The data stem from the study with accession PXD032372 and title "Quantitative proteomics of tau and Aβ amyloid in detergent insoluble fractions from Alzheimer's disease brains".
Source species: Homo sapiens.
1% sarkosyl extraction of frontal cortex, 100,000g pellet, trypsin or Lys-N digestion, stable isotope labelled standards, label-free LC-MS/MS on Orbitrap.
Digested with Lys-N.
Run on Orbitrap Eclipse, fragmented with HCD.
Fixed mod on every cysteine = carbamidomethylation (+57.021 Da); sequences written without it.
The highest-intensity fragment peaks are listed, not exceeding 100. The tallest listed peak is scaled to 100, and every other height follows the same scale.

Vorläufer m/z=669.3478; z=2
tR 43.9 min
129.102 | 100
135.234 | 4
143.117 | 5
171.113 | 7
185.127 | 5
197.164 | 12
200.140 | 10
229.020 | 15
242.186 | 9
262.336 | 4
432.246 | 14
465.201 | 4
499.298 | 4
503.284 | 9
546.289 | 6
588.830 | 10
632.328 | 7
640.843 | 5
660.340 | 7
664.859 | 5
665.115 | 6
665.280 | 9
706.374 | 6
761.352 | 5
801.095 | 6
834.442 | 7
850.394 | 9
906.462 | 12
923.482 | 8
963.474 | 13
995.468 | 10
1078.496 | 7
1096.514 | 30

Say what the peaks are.
432.246 (y4+); 503.284 (y5+); 632.328 (y6+); 995.468 (y9+); 1096.514 (y10+); 242.186 (b2+); 706.374 (b6+); 906.462 (b8+); 546.289 (b10++); 1078.496 (y10-H2O+); 660.340 (precursor-H2O++); 465.201 (int(TSFE))

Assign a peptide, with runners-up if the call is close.
KITSFEEAKGLD (confidence 0.99)

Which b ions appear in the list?
b2, b6, b8 and b10.